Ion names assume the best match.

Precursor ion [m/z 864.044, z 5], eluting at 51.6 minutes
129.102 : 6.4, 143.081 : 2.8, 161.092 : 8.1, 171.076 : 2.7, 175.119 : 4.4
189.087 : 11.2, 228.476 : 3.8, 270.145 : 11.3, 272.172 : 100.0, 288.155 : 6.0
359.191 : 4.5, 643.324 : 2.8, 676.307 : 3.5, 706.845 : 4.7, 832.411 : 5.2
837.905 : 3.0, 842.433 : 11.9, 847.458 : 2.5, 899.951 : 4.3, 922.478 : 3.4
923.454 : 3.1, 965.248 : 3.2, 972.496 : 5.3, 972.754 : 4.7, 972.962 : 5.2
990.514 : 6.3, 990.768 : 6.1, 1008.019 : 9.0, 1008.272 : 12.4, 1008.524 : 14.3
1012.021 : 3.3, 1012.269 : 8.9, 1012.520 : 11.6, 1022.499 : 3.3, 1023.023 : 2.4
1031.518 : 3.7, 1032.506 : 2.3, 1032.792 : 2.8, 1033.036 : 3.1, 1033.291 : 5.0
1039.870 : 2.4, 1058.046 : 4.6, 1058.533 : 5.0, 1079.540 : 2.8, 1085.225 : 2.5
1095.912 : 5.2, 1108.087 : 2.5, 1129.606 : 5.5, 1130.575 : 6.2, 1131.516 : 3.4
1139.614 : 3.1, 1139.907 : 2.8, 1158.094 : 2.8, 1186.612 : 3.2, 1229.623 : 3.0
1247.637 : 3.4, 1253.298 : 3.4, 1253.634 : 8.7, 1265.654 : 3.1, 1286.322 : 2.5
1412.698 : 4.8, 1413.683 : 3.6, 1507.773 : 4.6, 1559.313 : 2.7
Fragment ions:
mz,ion
175.119,y1 +R
272.172,y2 +P
842.433,y14(2+)
899.951,y15(2+) +D
1058.046,y18(2+) +TSK
1158.094,y20(2+) +TV
1229.623,y32(3+)
189.087,b2 +TS
288.155,b3 +V
359.191,b4 +A
1031.518,b10
837.905,b16(2+)
1186.612,y10-H2O
171.076,b2-H2O
270.145,b3-H2O
161.092,a2
143.081,internal AA
Best hit: TSVAASLYHTPSDSKEITLTVTSKDPERPPVHDQLQDPR (0.90)
Modified residues: none
Elemental formula: C186H299N53O65
Monoisotopic mass: 4315.1721 Da
Explained intensity: 46%
Cleavages seen: 12 of 38
Protein match: Probable helicase senataxin (SETX, Q7Z333)
Position in protein: 2502-2540
Organism: Homo sapiens
Neutral mass: 4315.184 Da

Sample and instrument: Taxonomy: Homo sapiens. The sample was digested using trypsin. Setup: Orbitrap Exploris 480, HCD.